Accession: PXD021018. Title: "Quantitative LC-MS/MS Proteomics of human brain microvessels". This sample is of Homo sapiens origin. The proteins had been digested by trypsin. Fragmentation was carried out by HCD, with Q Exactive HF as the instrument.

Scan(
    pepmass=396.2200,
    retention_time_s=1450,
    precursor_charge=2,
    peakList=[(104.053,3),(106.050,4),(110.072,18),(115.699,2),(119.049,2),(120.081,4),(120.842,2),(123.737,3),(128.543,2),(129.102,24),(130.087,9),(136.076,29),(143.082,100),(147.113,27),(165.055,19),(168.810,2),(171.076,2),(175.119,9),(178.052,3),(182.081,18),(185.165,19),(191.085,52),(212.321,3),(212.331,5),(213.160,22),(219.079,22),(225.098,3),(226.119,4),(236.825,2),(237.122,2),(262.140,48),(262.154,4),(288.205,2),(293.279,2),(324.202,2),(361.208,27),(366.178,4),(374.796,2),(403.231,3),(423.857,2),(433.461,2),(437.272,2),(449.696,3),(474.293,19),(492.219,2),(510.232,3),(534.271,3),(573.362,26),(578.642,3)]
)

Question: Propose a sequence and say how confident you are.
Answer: {"SMVLVDK": "99%"}

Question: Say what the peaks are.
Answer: 104.053 Imm-M | 129.102 y1-H2O | 130.087 y1-NH3 | 147.113 y1 | 185.165 int VL-CO | 191.085 a2 | 213.160 int VL | 219.079 b2 | 262.140 y2 | 361.208 y3 | 474.293 y4 | 573.362 y5

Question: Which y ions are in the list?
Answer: y1, y2, y3, y4 and y5.